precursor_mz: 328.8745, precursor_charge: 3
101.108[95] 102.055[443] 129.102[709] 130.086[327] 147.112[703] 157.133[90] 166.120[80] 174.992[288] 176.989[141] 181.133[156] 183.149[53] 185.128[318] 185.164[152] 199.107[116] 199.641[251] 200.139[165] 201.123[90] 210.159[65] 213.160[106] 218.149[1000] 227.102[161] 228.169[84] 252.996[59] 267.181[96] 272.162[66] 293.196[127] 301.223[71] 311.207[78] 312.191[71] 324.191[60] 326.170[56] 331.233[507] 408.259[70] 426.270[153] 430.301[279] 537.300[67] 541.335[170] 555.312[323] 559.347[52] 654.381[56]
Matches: {"KVTPEVIAK": "very strong, 99%"}
Precursor error: +0.1 ppm | Share of listed intensity explained: 84% | Cleavages seen: 6 of 8 | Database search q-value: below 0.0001 | Precursor neutral mass: 983.602 Da | Stretches of unproven order: K1-V2, T3-P4
Ions assigned: [(101.11, "a1"), (102.06, "immonium E"), (129.10, "y1-H2O"), (130.09, "y1-NH3"), (147.11, "y1"), (157.13, "internal IA-CO"), (166.12, "y3++"), (185.13, "internal IA"), (185.16, "internal VI-CO"), (199.11, "internal TP"), (200.14, "y2-H2O"), (201.12, "y2-NH3"), (210.16, "b2-H2O"), (213.16, "internal VI"), (218.15, "y2"), (227.10, "internal PE"), (228.17, "b2"), (301.22, "a3"), (311.21, "b3-H2O"), (312.19, "b3-NH3"), (326.17, "internal PEV"), (331.23, "y3"), (408.26, "b4-H2O"), (426.27, "b4"), (430.30, "y4"), (537.30, "b5-H2O"), (541.34, "y5-H2O"), (555.31, "b5"), (559.35, "y5"), (654.38, "b6")]

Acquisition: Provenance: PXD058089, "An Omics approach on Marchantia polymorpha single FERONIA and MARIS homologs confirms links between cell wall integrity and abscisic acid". The sample was prepared from Marchantia polymorpha. Conditions of this sample: run type: fraction series; material: thallus with rhizoids; pooled conditions: Tak-1, Tak-2, Mpfer-1, Mpmri-1; extract: strong cation exchange fractionation; fraction: SCX fraction 8. Cleavage enzyme: trypsin. The instrument was Q Exactive Plus, and the fragmentation method was HCD.